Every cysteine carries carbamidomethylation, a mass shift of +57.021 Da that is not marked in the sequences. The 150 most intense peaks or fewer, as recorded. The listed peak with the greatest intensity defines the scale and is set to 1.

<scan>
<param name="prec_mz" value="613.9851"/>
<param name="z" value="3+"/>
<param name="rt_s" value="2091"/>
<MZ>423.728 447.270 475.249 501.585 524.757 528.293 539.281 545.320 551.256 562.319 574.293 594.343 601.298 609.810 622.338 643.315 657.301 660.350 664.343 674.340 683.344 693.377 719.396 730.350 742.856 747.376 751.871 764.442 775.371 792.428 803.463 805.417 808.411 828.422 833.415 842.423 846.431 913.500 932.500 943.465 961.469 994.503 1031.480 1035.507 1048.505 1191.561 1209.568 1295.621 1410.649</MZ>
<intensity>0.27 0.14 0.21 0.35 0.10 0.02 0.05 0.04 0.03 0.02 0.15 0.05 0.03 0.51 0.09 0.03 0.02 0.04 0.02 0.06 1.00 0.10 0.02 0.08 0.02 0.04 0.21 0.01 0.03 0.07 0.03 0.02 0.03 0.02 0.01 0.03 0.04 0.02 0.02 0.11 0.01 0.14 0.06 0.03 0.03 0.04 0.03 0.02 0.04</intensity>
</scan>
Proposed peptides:
1. (pyro)-QLLHFAVSDVSDDVRR: secure
PTMs: cyclisation to pyroglutamate on the N-terminus
Monoisotopic mass: 1838.9275 Da
Bond coverage: 13 of 15
Annotated peaks: 545.320 [y4], 660.350 [y5], 747.376 [y6], 846.431 [y7], 423.728 [y7++], 961.469 [y8], 1048.505 [y9], 524.757 [y9++], 574.293 [y10++], 609.810 [y11++], 683.344 [y12++], 751.871 [y13++], 501.585 [y13+++], 808.411 [y14++], 539.281 [y14+++], 622.338 [b5], 693.377 [b6], 792.428 [b7], 994.503 [b9], 1295.621 [b12], 1410.649 [b13], 833.415 [b15++], 528.293 [y4-NH3], 643.315 [y5-NH3], 730.350 [y6-NH3], 828.422 [y7-H2O], 943.465 [y8-H2O], 1031.480 [y9-NH3], 601.298 [y11-NH3++], 674.340 [y12-H2O++], 742.856 [y13-H2O++], 594.343 [a5]

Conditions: Derived from Arabidopsis thaliana. Conditions of this sample: material: rosette leaf, StrepTactin affinity eluate. For digestion, trypsin was used. The measurements were made on Q Exactive.